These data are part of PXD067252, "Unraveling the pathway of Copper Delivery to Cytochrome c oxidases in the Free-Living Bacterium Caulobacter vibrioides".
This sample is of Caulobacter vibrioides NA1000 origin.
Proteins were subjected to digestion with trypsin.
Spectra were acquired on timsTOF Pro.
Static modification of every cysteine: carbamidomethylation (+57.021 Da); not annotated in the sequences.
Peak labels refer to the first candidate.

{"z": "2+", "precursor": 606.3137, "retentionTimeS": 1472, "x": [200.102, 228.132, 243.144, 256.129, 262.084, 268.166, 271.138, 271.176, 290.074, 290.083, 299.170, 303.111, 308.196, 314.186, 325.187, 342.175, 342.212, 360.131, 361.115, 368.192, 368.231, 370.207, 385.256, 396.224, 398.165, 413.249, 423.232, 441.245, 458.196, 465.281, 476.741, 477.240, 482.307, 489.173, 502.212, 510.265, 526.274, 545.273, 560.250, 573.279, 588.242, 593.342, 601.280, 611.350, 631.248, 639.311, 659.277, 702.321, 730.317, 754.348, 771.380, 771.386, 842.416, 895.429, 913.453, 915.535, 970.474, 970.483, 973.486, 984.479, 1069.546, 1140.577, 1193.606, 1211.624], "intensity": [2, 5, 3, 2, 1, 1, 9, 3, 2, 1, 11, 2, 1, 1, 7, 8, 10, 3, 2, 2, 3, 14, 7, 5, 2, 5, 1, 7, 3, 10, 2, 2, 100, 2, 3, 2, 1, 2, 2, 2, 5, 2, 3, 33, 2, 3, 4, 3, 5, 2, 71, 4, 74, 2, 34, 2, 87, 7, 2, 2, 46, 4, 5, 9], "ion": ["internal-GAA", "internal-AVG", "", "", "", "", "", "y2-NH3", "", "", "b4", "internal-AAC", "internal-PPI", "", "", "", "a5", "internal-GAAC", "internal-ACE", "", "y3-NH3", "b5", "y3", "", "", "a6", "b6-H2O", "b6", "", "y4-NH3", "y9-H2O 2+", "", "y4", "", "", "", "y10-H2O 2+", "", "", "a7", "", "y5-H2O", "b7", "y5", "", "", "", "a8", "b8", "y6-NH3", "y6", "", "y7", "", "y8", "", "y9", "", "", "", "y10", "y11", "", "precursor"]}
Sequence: AAVGAACEPPIR
Match probability: 99%
PTMs: only the fixed ones; Molecular formula: C51H86N16O16S; Precursor mass error: +0.0 ppm; Bonds covered: 9 of 11; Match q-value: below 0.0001; Protein match: Glucans biosynthesis glucosyltransferase H (opgH, B8GX72); Location: 633-644; Stretches of unproven order: P10-R12